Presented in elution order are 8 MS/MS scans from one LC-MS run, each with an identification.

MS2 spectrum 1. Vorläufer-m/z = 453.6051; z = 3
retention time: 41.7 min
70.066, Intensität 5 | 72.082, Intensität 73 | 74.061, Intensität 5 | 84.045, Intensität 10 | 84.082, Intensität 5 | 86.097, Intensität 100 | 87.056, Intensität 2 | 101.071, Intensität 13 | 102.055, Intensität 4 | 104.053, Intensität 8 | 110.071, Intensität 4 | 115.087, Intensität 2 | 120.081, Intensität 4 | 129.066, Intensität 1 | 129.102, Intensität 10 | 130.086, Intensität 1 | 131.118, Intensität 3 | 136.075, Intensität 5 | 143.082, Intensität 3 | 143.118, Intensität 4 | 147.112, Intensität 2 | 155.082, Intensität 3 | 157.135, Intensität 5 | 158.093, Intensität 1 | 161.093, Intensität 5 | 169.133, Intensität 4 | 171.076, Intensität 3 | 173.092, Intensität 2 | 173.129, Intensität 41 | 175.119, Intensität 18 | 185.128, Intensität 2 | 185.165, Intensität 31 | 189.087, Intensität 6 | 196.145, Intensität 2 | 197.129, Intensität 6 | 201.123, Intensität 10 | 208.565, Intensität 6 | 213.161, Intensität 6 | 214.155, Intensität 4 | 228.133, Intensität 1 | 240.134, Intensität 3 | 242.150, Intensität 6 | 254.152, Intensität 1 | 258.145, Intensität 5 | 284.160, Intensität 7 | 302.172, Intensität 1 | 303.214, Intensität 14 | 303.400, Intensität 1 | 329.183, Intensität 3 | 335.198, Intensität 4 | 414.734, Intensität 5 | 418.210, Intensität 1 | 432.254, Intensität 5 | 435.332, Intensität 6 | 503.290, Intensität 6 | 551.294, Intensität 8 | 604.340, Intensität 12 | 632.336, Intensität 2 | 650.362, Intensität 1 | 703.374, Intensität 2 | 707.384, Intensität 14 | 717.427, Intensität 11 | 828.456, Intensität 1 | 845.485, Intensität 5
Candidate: VITSLQLTAEKR (very high, 99%)
Monoisotopic mass: 1357.7929 Da; Bond coverage: 8 of 11; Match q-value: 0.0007
Identified fragments: imm. V 72.082, imm. T 74.061, imm. E-H2O 84.045, imm. K-NH3 84.082, imm. L/I 86.097, imm. Q 101.071, imm. E 102.055, internal TA-H2O 155.082, y1-NH3 158.093, internal TS-CO 161.093, internal TS-H2O 171.076, internal TA 173.092, internal SL-CO 173.129, y1 175.119, a2 185.165, internal TS 189.087, internal SL 201.123, b2 213.161, internal LQ-CO 214.155, internal EK-H2O 240.134, internal LQ 242.150, internal EK 258.145, internal ITS-H2O 284.160, internal ITS 302.172, y2 303.214, internal SLQ 329.183, y7-NH3++ 414.734, y3 432.254, y4 503.290, y5 604.340, y6 717.427, y7-NH3 828.456, y7 845.485

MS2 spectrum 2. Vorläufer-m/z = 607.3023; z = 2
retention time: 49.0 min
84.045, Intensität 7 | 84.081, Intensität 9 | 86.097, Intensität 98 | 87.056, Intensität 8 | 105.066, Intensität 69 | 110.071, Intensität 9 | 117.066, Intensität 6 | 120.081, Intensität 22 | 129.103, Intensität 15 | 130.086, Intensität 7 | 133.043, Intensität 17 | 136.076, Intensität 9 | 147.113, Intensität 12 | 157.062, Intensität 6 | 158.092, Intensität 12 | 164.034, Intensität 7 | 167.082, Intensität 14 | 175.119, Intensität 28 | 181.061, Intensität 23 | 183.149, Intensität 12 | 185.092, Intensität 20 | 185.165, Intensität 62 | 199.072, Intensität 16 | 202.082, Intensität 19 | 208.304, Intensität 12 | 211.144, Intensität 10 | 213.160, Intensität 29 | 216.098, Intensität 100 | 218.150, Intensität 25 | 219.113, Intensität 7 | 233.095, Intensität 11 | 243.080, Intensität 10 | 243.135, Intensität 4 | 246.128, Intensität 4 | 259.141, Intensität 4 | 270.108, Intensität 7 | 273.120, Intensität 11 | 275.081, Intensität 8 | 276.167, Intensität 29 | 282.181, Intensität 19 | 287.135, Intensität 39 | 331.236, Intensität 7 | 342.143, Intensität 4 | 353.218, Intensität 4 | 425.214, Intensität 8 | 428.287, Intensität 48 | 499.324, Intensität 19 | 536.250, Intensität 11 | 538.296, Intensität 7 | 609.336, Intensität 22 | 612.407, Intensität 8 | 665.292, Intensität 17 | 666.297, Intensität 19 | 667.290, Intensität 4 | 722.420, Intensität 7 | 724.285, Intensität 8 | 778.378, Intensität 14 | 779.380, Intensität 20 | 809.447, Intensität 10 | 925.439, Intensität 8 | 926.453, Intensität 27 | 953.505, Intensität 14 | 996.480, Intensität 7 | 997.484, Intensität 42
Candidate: EMGSSIALYSR (very high, 99%)
Monoisotopic mass: 1212.5809 Da; Bond coverage: 7 of 10; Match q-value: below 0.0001
Identified fragments: imm. E-H2O 84.045, imm. L/I 86.097, imm. Y 136.076, y1-NH3 158.092, y1 175.119, a2 233.095, b2-H2O 243.080, y3 425.214, y4 538.296, y5 609.336, y6 722.420, y7 809.447, y9 953.505

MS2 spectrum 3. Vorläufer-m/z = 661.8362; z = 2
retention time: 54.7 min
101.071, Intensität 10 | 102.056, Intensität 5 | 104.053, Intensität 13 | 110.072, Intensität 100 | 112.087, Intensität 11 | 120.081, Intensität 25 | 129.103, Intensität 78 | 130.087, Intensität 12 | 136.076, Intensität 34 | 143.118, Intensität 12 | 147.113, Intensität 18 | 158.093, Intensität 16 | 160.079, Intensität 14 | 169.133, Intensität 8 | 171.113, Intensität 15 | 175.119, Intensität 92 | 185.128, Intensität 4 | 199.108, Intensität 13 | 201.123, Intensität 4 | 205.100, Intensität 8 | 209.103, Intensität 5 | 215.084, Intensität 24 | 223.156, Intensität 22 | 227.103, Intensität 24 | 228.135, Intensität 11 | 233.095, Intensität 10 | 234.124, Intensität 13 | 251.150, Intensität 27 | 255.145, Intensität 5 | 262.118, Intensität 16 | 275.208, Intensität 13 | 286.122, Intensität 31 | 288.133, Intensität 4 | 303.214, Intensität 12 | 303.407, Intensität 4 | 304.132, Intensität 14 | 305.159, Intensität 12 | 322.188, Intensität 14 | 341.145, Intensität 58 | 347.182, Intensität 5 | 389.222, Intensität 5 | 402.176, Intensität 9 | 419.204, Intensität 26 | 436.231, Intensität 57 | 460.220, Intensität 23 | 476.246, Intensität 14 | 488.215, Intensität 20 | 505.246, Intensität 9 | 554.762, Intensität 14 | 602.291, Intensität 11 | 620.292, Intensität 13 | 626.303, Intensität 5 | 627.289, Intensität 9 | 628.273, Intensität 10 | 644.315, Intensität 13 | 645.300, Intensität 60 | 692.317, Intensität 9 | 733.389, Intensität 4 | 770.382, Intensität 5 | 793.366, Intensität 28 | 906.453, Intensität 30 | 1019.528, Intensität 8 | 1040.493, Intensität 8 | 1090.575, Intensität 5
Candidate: MTAILTTDVSDR (very high, 99%)
Monoisotopic mass: 1321.6548 Da; Bond coverage: 7 of 11; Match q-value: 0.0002
Identified fragments: imm. M 104.053, imm. R-NH3 112.087, y1-NH3 158.093, y1 175.119, a2 205.100, b2-H2O 215.084, b2 233.095, b3-H2O 286.122, b3 304.132, y4 476.246, y6 692.317, y7 793.366, y8 906.453, y9 1019.528, y10 1090.575

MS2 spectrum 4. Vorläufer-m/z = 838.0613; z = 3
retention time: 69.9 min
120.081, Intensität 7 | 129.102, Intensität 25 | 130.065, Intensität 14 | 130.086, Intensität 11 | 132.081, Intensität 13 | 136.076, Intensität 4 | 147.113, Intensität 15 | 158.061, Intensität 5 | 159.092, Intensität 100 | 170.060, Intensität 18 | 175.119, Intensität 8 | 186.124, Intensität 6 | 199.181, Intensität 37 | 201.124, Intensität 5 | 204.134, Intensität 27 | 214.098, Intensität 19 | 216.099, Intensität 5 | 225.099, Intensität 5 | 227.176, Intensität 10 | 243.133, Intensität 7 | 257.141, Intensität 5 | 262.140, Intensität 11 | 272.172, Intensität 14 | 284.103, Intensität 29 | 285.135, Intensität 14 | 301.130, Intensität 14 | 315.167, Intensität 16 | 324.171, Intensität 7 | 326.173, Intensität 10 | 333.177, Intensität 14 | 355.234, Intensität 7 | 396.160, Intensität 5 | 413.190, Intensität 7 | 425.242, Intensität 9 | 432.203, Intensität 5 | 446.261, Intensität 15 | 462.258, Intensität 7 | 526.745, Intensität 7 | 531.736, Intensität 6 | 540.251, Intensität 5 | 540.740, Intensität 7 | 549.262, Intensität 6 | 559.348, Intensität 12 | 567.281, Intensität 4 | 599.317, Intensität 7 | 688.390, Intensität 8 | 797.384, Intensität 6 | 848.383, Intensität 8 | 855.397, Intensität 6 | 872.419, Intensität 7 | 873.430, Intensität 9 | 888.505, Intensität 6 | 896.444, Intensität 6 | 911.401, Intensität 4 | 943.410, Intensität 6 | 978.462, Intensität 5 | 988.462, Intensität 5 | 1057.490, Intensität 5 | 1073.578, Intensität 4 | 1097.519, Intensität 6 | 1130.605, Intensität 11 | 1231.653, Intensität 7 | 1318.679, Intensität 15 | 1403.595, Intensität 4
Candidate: LIQFHFHWGSSDGQGSEHTVDK (high, 90%)
Monoisotopic mass: 2511.1567 Da; Bond coverage: 9 of 21; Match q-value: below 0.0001
Identified fragments: imm. F 120.081, y1-H2O 129.102, y1-NH3 130.086, y1 147.113, imm. W 159.092, a2 199.181, b2 227.176, y2 262.140, b3 355.234, internal FHF 432.203, y4 462.258, y5 599.317, y7-H2O 797.384, y8-NH3 855.397, y8 872.419, y10 1057.490, y14 1403.595
Further peaks fit a co-eluting peptide: WNTEDKVSHVSTGGGASLELLEGK (3+), giving y2 204.134, b2 301.130, y3 333.177, y4 446.261, y5 559.348, y6 688.390, y8 888.505, y12 1130.605, y13 1231.653, y14 1318.679

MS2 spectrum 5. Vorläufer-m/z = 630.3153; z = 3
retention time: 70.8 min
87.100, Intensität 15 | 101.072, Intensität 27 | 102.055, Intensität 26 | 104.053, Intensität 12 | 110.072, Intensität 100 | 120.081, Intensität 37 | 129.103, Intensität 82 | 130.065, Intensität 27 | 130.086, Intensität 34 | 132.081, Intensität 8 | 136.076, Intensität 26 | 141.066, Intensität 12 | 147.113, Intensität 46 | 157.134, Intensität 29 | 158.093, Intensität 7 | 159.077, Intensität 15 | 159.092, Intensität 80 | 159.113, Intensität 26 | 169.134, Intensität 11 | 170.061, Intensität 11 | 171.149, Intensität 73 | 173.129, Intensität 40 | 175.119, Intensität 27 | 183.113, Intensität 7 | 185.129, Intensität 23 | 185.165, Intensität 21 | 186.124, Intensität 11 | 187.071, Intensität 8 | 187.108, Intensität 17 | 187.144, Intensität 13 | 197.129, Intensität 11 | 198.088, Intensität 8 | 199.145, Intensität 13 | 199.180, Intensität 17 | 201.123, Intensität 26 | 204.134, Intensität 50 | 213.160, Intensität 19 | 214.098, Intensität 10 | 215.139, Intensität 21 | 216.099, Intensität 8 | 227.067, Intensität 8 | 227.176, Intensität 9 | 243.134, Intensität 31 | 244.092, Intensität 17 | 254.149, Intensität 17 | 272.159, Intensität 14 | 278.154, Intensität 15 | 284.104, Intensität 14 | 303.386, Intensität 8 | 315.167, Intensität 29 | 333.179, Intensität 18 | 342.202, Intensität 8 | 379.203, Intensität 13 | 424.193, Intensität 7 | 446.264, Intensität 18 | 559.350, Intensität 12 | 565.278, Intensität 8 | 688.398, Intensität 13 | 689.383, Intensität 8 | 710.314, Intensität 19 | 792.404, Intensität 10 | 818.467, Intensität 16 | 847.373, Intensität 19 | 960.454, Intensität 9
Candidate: LASVLGTESALHSEMTSR (high, 90%)
Monoisotopic mass: 1887.9360 Da; Bond coverage: 6 of 17; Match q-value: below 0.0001
Identified fragments: imm. E 102.055, imm. M 104.053, imm. H 110.072, a2 157.134, y1-NH3 158.093, y1 175.119, b2 185.129, b3-H2O 254.149, b3 272.159, y7++ 424.193, y6 710.314, y7 847.373, y8 960.454

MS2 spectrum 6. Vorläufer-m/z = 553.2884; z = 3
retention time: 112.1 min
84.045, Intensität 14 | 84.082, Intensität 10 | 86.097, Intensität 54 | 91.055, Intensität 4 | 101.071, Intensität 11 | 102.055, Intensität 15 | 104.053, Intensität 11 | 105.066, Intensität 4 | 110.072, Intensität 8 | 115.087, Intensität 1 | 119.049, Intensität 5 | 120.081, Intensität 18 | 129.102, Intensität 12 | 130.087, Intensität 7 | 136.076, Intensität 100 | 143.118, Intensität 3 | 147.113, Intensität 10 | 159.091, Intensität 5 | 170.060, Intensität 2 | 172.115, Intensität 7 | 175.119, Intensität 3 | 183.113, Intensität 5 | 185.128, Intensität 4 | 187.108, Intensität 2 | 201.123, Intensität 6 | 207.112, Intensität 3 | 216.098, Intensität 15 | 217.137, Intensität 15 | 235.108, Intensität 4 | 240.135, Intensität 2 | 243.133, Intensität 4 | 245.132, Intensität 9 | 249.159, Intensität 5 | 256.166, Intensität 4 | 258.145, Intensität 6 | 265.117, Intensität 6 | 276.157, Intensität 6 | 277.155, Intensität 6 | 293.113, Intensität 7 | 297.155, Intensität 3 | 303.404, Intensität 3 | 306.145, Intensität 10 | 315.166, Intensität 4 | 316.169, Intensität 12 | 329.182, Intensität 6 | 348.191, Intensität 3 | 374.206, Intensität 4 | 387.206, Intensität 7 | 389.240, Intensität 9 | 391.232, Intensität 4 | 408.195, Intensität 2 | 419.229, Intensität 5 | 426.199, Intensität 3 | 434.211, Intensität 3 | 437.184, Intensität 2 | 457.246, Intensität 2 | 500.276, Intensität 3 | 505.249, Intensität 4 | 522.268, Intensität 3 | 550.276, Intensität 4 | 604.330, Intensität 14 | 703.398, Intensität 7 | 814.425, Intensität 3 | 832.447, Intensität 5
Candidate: MLAAYLYEVSQLEK (very high, 99%)
Monoisotopic mass: 1656.8433 Da; Bond coverage: 9 of 13; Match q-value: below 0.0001
Identified fragments: imm. E-H2O 84.045, imm. K-NH3 84.082, imm. L/I 86.097, imm. Q 101.071, imm. E 102.055, imm. M 104.053, y1-H2O 129.102, y1-NH3 130.087, imm. Y 136.076, y1 147.113, internal LA 185.128, internal VS 187.108, internal AY-CO 207.112, internal SQ 216.098, a2 217.137, internal AY 235.108, internal LE 243.133, b2 245.132, internal YL-CO 249.159, internal LAA 256.166, y2-H2O 258.145, internal YE-CO 265.117, y2 276.157, internal YL 277.155, internal YE 293.113, internal VSQ-H2O 297.155, internal AAY 306.145, internal VSQ 315.166, b3 316.169, internal SQL 329.182, internal AYL 348.191, b4 387.206, y3 389.240, internal LAAY 419.229, y4-NH3 500.276, y5 604.330, y6 703.398, y7-H2O 814.425, y7 832.447

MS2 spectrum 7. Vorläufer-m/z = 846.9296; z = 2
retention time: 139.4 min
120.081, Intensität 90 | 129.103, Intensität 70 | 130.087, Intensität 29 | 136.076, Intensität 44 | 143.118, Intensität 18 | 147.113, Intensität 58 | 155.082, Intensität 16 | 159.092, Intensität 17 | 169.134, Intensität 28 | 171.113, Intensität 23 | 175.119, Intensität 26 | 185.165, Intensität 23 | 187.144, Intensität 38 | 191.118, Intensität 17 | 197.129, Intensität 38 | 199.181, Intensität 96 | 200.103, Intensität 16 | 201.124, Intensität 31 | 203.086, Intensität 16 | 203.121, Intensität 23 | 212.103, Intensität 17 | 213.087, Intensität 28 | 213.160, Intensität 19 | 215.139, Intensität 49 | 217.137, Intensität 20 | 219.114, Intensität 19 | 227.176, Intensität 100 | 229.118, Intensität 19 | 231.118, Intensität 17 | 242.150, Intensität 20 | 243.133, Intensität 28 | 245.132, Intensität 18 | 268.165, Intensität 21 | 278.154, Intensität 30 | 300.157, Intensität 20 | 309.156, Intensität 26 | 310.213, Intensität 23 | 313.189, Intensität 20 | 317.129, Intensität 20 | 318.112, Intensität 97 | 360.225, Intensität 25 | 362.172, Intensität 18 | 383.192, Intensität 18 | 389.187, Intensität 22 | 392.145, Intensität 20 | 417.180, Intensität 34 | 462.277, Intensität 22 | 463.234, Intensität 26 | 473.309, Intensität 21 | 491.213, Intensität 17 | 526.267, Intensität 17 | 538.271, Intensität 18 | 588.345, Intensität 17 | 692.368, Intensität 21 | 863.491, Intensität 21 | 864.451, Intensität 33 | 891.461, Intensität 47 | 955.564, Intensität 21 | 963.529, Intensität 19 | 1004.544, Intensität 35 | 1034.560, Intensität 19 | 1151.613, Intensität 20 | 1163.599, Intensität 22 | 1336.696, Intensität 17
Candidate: ADMVIEAVFEDLNVK (very high, 98%)
Monoisotopic mass: 1691.8440 Da; Bond coverage: 10 of 14; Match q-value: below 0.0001
Identified fragments: imm. F 120.081, y1-H2O 129.103, y1-NH3 130.087, y1 147.113, internal EAV 300.157, b3 318.112, y3 360.225, a4 389.187, internal FED 392.145, b4 417.180, y4 473.309, internal VFED 491.213, y5 588.345, y7 864.451, y8 963.529, y9 1034.560, y10 1163.599
Further peaks fit a co-eluting peptide: ILMANFLAQTEALMK (2+), giving b2 227.176, y2 278.154, y4 462.277, y6 692.368, y8 891.461, y9 1004.544, y10 1151.613, y12 1336.696

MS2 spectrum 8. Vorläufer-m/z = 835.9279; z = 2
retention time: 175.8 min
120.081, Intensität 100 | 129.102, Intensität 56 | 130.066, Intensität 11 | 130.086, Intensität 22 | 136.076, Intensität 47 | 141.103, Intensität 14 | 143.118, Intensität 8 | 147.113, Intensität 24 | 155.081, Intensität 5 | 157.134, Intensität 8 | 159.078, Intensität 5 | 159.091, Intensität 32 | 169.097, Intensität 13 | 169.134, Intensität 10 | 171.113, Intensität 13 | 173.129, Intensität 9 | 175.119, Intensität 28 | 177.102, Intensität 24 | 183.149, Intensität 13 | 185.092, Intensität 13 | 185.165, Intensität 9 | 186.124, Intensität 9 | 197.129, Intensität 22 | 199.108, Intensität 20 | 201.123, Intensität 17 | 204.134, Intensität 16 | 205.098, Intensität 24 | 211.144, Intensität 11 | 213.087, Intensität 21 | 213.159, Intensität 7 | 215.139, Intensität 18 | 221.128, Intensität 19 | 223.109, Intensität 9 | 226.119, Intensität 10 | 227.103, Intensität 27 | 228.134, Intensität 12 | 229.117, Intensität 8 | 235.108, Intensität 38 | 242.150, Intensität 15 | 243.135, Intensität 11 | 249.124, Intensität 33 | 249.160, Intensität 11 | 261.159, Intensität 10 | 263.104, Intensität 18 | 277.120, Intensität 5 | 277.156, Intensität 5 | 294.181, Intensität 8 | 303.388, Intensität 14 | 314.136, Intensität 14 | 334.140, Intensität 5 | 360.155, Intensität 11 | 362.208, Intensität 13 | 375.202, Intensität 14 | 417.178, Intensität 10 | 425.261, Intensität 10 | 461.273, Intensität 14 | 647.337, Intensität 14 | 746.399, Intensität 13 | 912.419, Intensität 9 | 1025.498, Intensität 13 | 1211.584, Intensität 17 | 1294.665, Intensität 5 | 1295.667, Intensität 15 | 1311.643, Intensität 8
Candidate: GFEFTLMVVGESGLGK (high, 90%)
Monoisotopic mass: 1669.8385 Da; Bond coverage: 7 of 15; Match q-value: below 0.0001
Identified fragments: imm. F 120.081, y1-H2O 129.102, y1-NH3 130.086, y1 147.113, a2 177.102, y2-H2O 186.124, y2 204.134, b2 205.098, internal GLG 228.134, b3 334.140, internal FTL 362.208, y5 461.273, y7 647.337, y8 746.399

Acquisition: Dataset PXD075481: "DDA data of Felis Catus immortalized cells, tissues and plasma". Source organism: Felis catus. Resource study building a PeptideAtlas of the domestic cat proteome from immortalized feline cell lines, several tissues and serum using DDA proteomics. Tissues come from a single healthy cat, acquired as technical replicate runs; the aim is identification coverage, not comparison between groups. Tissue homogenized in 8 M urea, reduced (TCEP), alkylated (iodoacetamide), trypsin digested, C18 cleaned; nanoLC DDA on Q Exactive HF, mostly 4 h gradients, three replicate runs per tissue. Recorded for this sample: material: brain tissue; health: healthy. Proteolysis: trypsin. Peptides were fragmented with HCD and the spectra were recorded on Q Exactive HF.